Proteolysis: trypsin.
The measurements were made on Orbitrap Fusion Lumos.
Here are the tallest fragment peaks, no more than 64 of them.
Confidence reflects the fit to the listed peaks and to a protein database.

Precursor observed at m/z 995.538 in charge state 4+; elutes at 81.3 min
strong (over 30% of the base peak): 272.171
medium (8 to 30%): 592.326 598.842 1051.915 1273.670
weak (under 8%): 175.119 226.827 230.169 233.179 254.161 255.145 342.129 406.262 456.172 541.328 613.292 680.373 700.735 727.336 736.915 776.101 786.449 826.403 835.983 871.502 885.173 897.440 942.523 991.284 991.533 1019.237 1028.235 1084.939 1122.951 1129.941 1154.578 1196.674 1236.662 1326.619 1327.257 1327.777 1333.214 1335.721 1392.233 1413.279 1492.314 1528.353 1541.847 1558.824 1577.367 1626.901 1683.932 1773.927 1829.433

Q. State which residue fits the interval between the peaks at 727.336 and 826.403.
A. Observed 99.067, residue mass 99.068, matched to valine (V).

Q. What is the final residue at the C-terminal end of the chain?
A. R = arginine.

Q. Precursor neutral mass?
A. With 1.00728 as the proton mass, (m/z − 1.00728) × 4 = 3978.123 Da.

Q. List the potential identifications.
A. (+304.21)-TADGK(+304.21)DYLVVATTRPETLLGDTGVAVNPEDPR, 99%

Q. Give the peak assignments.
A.
y(1) 175.12
y(2)-H2O 254.16
y(2)-NH3 255.15
y(2) 272.17
internal-PED 342.13
b(1) 406.26
internal-NPED 456.17
b(5)²⁺ 541.33
b(3) 592.33
b(6)²⁺ 598.84
y(5) 613.29
b(7)²⁺ 680.37
b(14)³⁺ 700.74
y(6) 727.34
b(8)²⁺ 736.92
b(16)³⁺ 776.10
b(9)²⁺ 786.45
y(7) 826.40
b(10)²⁺ 835.98
b(11)²⁺ 871.50
b(19)³⁺ 885.17
y(8) 897.44
b(21)³⁺ 942.52
parent-NH3⁴⁺ 991.28
parent-NH3⁴⁺ 13C 991.53
b(24)³⁺ 1028.24
b(25)³⁺ 1051.92
b(26)³⁺ 1084.94
b(27)³⁺ 1122.95
y(29)³⁺ 1129.94
y(11) 1154.58
b(6) 1196.67
b(30)³⁺ 1236.66
y(13) 1326.62
b(19)²⁺ 1327.26
y(26)²⁺ 1392.23
b(21)²⁺ 1413.28
b(23)²⁺ 1492.31
b(24)²⁺ 1541.85
b(25)²⁺ 1577.37
b(26)²⁺ 1626.90
b(27)²⁺ 1683.93